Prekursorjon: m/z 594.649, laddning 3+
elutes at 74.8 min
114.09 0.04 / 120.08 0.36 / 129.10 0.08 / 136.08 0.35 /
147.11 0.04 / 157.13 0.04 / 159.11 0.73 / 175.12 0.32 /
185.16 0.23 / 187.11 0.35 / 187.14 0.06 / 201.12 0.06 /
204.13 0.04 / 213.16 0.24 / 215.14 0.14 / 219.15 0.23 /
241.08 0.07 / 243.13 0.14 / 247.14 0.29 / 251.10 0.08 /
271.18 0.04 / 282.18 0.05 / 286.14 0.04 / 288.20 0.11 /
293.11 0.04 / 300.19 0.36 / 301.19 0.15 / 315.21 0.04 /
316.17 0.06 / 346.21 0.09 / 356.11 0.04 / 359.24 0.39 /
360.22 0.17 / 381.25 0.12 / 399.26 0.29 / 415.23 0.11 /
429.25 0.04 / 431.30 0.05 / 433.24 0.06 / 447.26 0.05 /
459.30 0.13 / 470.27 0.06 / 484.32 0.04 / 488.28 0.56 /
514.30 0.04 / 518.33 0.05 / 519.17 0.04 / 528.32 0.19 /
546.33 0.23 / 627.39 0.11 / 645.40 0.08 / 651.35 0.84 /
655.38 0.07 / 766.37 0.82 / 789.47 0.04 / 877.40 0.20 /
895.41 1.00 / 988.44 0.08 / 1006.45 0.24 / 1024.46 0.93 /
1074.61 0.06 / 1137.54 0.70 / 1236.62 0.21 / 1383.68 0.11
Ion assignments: 175.12 is y1, 288.20 is y2, 359.24 is y3, 488.28 is y4, 651.35 is y5, 766.37 is y6, 895.41 is y7, 1024.46 is y8, 1137.54 is y9, 1236.62 is y10, 1383.68 is y11, 187.11 is b2, 300.19 is b3, 399.26 is b4, 546.33 is b5, 645.40 is b6, 271.18 is y2-NH3, 470.27 is y4-H2O, 877.40 is y7-H2O, 1006.45 is y8-H2O, 282.18 is b3-H2O, 381.25 is b4-H2O, 528.32 is b5-H2O, 627.39 is b6-H2O, 159.11 is a2, 518.33 is a5, 185.16 is internal-VI-CO, 213.16 is internal-VI, 215.14 is internal-LE-CO, 219.15 is internal-VF-CO, 243.13 is internal-LE, 247.14 is internal-VF, 293.11 is internal-YE, 346.21 is internal-VFV, 459.30 is internal-VIVF, 120.08 is immonium F, 136.08 is immonium Y
Top hit: SVIVFVLEEDYEAIR
Estimated confidence: 99%
Also possible: none close
PTMs: none; Elemental formula: C82H128N18O26; Backbone bonds with an ion: 13 of 14; Neutral mass: 1780.925 Da; Order taken from the database: S1-V2

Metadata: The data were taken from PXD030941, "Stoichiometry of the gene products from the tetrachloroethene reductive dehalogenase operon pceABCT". The digestion used trypsin. Tandem mass spectra were obtained on Orbitrap Exploris 480.